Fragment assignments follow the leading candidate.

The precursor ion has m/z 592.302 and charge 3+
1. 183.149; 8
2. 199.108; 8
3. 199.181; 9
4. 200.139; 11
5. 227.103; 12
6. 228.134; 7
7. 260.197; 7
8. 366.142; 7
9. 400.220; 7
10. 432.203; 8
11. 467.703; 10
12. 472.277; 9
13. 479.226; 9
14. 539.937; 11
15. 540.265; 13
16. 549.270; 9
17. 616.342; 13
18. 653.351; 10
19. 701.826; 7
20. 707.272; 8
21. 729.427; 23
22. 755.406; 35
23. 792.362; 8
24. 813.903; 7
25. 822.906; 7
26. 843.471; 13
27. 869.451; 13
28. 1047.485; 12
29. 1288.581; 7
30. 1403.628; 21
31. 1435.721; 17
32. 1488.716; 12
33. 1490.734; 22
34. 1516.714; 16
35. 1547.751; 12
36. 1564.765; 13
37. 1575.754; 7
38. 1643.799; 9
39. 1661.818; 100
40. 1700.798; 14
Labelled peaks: none made
Rank 1: none found
Measured neutral mass: 1773.884 Da

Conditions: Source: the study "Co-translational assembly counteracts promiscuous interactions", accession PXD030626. This one is from Saccharomyces cerevisiae. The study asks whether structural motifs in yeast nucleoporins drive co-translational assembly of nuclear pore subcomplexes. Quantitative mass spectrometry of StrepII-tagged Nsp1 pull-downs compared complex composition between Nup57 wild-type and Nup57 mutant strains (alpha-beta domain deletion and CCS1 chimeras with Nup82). Recorded for this sample: material: affinity pull-down eluate. Proteolytic enzyme: trypsin. The spectra were recorded on Orbitrap Fusion Lumos. Note that fragments of known charge are reported as if singly charged.